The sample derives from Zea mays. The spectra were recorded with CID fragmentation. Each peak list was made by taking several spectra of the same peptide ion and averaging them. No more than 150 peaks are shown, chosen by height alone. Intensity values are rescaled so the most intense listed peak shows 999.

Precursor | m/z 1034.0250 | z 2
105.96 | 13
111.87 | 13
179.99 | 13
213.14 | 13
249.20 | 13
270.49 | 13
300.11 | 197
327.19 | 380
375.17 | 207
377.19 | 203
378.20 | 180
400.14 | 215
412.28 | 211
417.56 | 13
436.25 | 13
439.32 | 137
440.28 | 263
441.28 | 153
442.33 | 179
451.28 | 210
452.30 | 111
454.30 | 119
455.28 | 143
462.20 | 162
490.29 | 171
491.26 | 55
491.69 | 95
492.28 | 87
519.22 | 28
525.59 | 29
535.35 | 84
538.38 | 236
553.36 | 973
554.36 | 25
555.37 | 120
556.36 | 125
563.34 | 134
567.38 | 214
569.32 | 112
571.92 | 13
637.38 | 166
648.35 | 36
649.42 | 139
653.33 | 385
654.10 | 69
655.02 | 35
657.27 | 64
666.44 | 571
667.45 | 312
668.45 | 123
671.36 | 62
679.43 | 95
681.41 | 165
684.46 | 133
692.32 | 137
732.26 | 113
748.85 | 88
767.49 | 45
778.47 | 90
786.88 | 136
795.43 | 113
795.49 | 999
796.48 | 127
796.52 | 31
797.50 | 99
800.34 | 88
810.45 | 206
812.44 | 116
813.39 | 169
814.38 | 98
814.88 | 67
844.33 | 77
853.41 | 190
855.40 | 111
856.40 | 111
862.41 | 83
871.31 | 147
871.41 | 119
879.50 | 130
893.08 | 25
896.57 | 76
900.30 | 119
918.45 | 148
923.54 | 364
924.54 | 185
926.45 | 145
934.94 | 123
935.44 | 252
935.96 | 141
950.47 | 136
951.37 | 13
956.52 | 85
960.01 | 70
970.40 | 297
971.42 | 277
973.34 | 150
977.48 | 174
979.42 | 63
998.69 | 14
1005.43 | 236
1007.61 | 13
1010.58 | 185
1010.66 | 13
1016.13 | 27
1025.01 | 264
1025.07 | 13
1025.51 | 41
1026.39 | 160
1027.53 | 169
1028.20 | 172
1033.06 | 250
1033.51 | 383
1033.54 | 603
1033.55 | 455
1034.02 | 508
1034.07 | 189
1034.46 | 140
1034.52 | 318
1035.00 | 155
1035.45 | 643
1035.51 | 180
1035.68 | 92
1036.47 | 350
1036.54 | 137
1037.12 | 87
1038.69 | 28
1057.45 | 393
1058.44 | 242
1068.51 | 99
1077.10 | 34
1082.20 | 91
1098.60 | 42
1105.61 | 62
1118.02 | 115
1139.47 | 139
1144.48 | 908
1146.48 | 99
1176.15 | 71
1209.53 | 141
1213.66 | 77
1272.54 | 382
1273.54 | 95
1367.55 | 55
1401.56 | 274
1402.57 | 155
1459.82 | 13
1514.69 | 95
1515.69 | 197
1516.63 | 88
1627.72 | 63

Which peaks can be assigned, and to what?
795.49 b7, 553.36 b5, 1144.48 y10, 666.44 b6, 1034.02 precursor++, 1057.45 y9, 653.33 y5, 1272.54 y11, 327.19 b3, 923.54 b8, 1034.52 precursor++ 13C, 667.45 b6 13C, 970.40 y8, 971.42 y8 13C, 1401.56 y12, 1025.01 precursor-H2O++, 440.28 b4, 935.44 y16++ 13C, 1058.44 y9 13C, 377.19 y3, 924.54 b8 13C, 1010.58 b9, 1035.51 precursor++ 13C3, 490.29 y4, 1035.00 precursor++ 13C2, 1402.57 y12 13C, 441.28 b4 13C, 926.45 y16-NH3++, 935.96 y16++ 13C2, 649.42 b6-NH3, 692.32 y12-H2O++, 668.45 b6 13C2, 934.94 y16++, 454.30 int. VQIL, 855.40 y7, 856.40 y7 13C, 814.38 y14++, 1273.54 y11 13C, 1514.69 y13, 778.47 b7-NH3, 748.85 y13-H2O++, 535.35 b5-H2O, 862.41 y15-NH3++, 814.88 y14++ 13C, 1627.72 y14, 767.49 a7, 1025.51 precursor-H2O++ 13C, 554.36 b5 13C

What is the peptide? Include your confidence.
{"VVQILLEQSSDSDYLMAR": 0.99}